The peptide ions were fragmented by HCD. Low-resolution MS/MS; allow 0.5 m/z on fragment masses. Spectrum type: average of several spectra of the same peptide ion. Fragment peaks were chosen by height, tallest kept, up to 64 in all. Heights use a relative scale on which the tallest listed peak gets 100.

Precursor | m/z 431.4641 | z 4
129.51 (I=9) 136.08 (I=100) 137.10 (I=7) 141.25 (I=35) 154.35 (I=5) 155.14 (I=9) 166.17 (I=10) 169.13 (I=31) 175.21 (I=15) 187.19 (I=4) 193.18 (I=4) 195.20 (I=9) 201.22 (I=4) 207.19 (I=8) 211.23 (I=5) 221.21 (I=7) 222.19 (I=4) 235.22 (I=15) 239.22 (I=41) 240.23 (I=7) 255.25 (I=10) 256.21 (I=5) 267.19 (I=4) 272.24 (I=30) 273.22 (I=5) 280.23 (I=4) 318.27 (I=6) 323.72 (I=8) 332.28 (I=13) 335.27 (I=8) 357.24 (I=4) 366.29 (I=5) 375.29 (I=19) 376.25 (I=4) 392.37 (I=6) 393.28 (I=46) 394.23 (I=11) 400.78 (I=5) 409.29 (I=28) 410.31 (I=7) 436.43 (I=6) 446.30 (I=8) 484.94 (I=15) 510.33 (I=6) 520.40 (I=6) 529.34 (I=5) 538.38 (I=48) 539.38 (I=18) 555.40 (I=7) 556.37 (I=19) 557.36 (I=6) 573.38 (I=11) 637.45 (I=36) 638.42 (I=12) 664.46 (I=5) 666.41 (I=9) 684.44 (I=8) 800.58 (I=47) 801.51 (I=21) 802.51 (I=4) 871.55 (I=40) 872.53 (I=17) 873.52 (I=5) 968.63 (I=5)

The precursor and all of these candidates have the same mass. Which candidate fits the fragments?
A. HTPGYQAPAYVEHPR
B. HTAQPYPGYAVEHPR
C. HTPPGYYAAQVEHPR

Answer: A
b and y ions matched in the spectrum: 20 for A, 12 for B and 11 for C.

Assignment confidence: near certain, 99%
Interpreted peaks:
imm(Y)	136.08
y1	175.21
a2	211.23
b2-18	221.21
b2	239.22
y2-17	255.25
y2	272.24
b3-18	318.27
y8(3+)	323.72
b4-18	375.29
b4-18 M+1	376.25
b4	393.28
b4 M+1	394.23
y6(2+)	400.78
y3	409.29
y3 M+1	410.31
y7(2+)	436.43
y8(2+) or b13(3+)	484.94
y4	538.38
y4 M+1	539.38
b5	556.37
b5 M+1	557.36
y5	637.45
y5 M+1	638.42
b6	684.44
y6	800.58
y6 M+1	801.51
y7	871.55
y7 M+1	872.53
y8	968.63